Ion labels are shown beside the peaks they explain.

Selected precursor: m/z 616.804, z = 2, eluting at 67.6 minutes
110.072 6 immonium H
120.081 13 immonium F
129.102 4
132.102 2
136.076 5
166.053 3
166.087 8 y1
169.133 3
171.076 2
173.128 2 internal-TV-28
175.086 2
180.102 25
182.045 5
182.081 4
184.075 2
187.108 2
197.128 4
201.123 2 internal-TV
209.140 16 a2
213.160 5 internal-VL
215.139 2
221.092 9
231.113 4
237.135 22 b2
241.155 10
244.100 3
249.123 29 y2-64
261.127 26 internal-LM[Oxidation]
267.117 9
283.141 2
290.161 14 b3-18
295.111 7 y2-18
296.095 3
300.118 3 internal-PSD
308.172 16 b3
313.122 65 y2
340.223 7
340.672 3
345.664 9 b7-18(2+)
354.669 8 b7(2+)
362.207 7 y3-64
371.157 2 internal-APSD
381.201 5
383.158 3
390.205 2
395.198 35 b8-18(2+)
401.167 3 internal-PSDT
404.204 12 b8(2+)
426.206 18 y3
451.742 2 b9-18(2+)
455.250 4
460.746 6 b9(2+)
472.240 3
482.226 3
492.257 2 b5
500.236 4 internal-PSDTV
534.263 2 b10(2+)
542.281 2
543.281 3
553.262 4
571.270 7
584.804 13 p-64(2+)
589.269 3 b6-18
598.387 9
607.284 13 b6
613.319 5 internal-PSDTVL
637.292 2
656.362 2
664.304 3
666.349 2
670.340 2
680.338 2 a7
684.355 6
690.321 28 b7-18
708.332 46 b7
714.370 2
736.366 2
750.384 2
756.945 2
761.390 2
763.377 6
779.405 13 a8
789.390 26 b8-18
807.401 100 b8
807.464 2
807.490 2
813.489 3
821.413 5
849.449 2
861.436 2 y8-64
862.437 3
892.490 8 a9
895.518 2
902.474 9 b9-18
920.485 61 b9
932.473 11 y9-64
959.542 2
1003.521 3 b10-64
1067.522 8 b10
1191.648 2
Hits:
  HVAPSDTVLM[Oxidation]F (prob. 99%)
Mods: oxidation on M10; Elemental formula: C55H85N13O17S; Calculated mass: 1231.5907 Da; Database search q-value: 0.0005; Protein match: RNA polymerase-associated protein CTR9 homolog (CTR9, Q6PD62); Protein's organism: Homo sapiens; Precursor neutral mass: 1231.593 Da; Order not fixed by the main ion series: H1-V2, P4-S5

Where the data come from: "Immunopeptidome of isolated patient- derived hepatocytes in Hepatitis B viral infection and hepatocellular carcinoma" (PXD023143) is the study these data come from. Sample origin: Homo sapiens. Sample details: extract: HLA-I bound peptides (immunoprecipitation). No digest: the peptides were measured without adding a protease. Instrument used: Orbitrap Fusion Lumos. Fragmentation used: HCD.